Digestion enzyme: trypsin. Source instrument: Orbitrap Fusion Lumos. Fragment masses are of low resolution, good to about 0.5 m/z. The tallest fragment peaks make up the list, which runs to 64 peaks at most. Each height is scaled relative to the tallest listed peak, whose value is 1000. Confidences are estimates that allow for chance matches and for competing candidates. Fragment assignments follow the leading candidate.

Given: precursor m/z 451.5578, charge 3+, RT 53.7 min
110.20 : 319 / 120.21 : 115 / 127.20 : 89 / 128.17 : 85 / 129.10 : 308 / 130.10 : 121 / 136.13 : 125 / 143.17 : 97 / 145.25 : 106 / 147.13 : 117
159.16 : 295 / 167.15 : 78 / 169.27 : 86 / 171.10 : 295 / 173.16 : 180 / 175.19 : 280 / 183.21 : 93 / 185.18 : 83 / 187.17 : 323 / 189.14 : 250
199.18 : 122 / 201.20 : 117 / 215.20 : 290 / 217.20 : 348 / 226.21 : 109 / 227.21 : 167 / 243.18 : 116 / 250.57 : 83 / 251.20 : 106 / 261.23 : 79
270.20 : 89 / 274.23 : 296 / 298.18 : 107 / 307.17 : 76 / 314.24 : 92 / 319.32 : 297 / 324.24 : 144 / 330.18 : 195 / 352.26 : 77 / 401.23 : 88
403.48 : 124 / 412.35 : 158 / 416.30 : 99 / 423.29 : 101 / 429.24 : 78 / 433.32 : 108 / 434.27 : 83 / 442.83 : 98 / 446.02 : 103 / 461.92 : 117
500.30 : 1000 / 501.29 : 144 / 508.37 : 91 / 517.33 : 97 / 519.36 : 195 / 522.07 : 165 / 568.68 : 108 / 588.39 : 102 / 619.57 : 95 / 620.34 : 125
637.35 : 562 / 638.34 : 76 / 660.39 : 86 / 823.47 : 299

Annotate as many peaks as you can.
y1 +R (175.19), y2 +V (274.23), y4 +PE (500.30), y5 +H (637.35), y5^2 (319.32), y6 +W (823.47), y6^2 (412.35), y7^2 +V (461.92), y8^2 +D (519.36), b2 +TD (217.20), b3-H2O (298.18), a2 (189.14), imm(H) (110.20), imm(W) (159.16), y4 M+1 (501.29), y5 M+1 (638.34)

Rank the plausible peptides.
TDVDVWHPEVR, confident, 99%

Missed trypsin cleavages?
No, none.

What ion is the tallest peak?
m/z 500.30 corresponds to y4, i.e. the last 4 residues (PEVR), charge 1+.